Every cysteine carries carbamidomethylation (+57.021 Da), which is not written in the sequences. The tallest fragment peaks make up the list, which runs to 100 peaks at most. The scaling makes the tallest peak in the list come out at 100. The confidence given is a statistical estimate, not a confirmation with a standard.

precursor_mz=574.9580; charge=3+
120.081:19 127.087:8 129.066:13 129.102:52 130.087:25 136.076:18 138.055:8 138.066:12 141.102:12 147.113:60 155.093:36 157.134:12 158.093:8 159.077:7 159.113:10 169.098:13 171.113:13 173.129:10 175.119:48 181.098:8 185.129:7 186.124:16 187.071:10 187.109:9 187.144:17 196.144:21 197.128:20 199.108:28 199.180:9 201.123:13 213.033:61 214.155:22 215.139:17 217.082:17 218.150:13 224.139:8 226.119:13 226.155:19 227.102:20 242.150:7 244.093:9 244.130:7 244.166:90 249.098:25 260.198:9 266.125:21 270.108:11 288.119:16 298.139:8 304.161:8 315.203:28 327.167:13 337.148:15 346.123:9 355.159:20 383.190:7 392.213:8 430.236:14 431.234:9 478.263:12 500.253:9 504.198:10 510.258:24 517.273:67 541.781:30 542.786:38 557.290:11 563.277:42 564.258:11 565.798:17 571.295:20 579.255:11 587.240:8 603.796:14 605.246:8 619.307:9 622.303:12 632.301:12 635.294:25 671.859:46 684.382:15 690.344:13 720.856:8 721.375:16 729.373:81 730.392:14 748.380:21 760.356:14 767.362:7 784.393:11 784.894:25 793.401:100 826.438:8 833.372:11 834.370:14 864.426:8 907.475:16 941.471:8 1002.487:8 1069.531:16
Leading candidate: HQDAIREIQDSGPTR, probability 99%
Mods: none | Elemental formula: C70H115N25O26 | Theoretical neutral mass: 1721.8445 Da | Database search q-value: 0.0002 | Protein's organism: Caenorhabditis elegans | Stretches of unproven order: A4-R6, E7-I8, S11-T14
Fragment matches:
y1+	175.119
y5+	517.273
y6+	632.301
y7+	760.356
y9+	1002.487
y12++	671.859
y13++	729.373
y14++	793.401
b2+	266.125
b6+	721.375
b10++	603.796
y1-NH3+	158.093
y13-NH3++	720.856
y14-H2O++	784.393
y14-NH3++	784.894
b2-NH3+	249.098

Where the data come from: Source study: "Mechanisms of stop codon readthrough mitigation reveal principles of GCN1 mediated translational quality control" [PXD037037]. Species listed for the study: Caenorhabditis elegans and Homo sapiens. Cleavage enzyme: trypsin. These are HCD spectra acquired on Q Exactive HF.